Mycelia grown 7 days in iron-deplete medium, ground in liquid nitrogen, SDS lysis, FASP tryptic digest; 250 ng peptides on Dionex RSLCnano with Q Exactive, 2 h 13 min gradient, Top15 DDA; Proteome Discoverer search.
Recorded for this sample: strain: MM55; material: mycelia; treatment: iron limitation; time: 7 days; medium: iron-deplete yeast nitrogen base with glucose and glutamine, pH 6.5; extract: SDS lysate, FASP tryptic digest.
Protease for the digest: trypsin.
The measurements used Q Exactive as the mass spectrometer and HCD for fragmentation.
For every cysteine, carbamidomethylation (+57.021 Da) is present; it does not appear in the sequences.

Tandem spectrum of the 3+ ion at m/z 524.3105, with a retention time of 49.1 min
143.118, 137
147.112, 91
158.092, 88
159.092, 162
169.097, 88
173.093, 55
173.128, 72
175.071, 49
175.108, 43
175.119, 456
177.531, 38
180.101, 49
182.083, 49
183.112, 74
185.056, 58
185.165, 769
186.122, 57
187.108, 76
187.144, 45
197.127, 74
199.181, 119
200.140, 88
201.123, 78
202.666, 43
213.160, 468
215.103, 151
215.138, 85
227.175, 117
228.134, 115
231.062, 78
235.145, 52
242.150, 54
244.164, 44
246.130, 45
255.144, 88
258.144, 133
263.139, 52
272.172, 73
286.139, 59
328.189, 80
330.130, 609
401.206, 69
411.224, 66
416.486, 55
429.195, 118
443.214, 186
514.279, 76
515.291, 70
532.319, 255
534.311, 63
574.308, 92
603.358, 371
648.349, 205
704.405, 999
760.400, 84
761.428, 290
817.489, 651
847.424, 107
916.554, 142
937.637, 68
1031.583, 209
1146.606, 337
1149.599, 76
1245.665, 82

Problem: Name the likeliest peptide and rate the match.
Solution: VLIVDDVITAGTAKR [99%]

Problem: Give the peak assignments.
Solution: y1-NH3 158.092, internal TA 173.093, y1 175.119, a2 185.165, internal VD-CO 187.108, internal IT-CO 187.144, internal IT-H2O 197.127, internal LI-CO 199.181, internal AK 200.140, b2 213.160, internal VD 215.103, internal IT 215.138, internal LI 227.175, internal DD 231.062, internal IVD 328.189, internal VDD 330.130, internal VDDV 429.195, internal IVDD 443.214, y5-NH3 515.291, y5 532.319, y6 603.358, y7 704.405, y8 817.489, y9 916.554, y10 1031.583, y11 1146.606, y12 1245.665

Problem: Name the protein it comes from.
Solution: Orotate phosphoribosyltransferase (MMYC01_205553, A0A175W272), residues 131 to 145.

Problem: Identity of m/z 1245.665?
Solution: The ion y12 gives the peak at m/z 1245.665; it corresponds to the last 12 residues (VDDVITAGTAKR), charge 1+.

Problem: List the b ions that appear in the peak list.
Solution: b2.